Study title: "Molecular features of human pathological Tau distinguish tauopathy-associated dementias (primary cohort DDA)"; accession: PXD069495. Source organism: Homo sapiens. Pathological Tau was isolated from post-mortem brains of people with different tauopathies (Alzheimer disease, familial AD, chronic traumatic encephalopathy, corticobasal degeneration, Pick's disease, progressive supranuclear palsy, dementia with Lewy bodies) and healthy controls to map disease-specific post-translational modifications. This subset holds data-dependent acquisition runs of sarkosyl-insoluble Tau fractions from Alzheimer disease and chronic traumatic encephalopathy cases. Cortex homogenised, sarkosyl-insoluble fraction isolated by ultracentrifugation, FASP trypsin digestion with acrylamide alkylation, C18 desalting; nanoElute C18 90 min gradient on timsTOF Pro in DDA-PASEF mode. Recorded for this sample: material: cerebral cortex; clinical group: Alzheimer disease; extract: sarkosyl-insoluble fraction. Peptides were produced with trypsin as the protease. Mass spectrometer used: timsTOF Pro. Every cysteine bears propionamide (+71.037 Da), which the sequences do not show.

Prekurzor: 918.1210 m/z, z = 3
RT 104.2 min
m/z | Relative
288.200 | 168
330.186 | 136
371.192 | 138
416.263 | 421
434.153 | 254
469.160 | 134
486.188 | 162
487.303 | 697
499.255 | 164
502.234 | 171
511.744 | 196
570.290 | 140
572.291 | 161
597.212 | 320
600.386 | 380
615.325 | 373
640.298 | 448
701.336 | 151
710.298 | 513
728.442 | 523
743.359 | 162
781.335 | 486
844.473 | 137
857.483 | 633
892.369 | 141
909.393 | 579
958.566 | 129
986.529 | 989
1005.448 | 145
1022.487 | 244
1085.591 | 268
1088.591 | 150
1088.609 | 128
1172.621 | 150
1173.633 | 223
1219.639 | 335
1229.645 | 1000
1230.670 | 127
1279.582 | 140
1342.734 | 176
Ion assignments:
* 288.20 = y2
* 371.19 = IQE internal
* 416.26 = y3
* 434.15 = CMQ internal
* 469.16 = b3
* 487.30 = y4
* 502.23 = IQEM internal
* 597.21 = b4
* 600.39 = y5
* 615.33 = y11 2+
* 710.30 = b5
* 728.44 = y6
* 781.34 = b6
* 857.48 = y7
* 892.37 = b7-NH3
* 909.39 = b7
* 986.53 = y8
* 1005.45 = b8-NH3
* 1022.49 = b8
* 1085.59 = y9
* 1172.62 = y10
* 1229.65 = y11
* 1279.58 = b10
* 1342.73 = y12
Ranking: {"YCMQLAQIQEMIGSVEEQLAQLR": "99%"}
Modifications: only the fixed ones; Elemental formula: C117H194N32O38S3; Precursor mass error: +0.6 ppm; Backbone bonds with an ion: 18 of 22; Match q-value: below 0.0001